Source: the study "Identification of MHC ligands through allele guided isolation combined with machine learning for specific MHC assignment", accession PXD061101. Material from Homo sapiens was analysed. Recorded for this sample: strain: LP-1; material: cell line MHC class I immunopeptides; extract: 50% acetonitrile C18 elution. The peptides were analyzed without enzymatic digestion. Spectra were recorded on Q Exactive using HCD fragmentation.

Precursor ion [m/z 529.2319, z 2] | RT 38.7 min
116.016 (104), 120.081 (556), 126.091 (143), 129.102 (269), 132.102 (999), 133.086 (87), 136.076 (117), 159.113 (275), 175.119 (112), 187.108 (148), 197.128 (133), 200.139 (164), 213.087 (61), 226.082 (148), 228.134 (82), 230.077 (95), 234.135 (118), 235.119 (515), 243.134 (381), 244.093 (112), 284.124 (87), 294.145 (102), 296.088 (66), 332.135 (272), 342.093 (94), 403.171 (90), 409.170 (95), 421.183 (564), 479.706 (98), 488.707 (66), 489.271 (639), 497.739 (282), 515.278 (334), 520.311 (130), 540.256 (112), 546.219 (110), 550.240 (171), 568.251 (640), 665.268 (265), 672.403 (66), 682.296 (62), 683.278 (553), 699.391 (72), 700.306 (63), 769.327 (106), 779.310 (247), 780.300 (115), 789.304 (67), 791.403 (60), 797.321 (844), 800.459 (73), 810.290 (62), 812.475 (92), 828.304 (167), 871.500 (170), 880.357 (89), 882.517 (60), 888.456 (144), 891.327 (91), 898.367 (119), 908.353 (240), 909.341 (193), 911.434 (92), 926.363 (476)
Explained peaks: {"y1": 132.102, "b2": 235.119, "b4": 421.183, "b5": 568.251, "b6": 683.278, "b7": 797.321, "b8": 926.363, "y2-H2O": 243.134, "b3-H2O": 332.135, "b4-H2O": 403.171, "b5-H2O": 550.240, "b6-H2O": 665.268, "b7-H2O": 779.310, "b7-NH3": 780.300, "b8-H2O": 908.353, "b8-NH3": 909.341, "a5": 540.256, "a7": 769.327, "a8": 898.367, "PD internal": 213.087, "NE-H2O internal": 226.082, "DN internal": 230.077, "NE internal": 244.093, "PDA internal": 284.124, "PDAFD internal": 546.219, "Imm-F": 120.081}
Candidates, best first:
#1 HPDAFDNEL	99%
Modifications: none
Backbone bonds with an ion: 6 of 8
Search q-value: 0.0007
Precursor neutral mass: 1056.449 Da
Residues the ladder does not order: H1-P2, D3-A4